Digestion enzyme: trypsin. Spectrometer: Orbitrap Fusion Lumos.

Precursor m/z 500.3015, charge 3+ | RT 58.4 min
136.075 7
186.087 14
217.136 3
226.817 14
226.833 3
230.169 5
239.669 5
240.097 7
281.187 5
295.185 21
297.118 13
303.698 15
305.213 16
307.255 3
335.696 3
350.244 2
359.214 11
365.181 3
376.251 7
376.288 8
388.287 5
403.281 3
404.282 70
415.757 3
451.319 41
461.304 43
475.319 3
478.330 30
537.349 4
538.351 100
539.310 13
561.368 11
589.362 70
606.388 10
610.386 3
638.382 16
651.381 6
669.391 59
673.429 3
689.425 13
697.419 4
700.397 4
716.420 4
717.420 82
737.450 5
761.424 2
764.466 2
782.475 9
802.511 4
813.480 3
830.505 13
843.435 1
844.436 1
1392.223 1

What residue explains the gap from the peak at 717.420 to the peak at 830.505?
The peaks are 113.085 apart, matching leucine or isoleucine (L/I) with residue mass 113.084.

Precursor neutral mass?
It is 1497.883 Da, since (m/z − 1.00728) × 3 gives that value.

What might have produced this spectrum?
1. [+304.2071]-VGQQLMSK[+304.2071] (confidence 99%)

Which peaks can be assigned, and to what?
186.087 int. GQ; 305.213 whole tag; 376.288 a1; 404.282 b1; 451.319 y1; 461.304 b2; 538.351 y2; 539.310 y7-H2O(2+); 561.368 a3; 589.362 b3; 651.381 y3-H2O; 669.391 y3; 689.425 a4; 700.397 b4-NH3; 717.420 b4; 764.466 y4-H2O; 782.475 y4; 802.511 a5; 813.480 b5-NH3; 830.505 b5

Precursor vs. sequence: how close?
Calculated m/z 500.3018 implies an error of -0.5 ppm.

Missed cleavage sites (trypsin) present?
There are none.

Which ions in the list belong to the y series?
y1, y2, y3 and y4.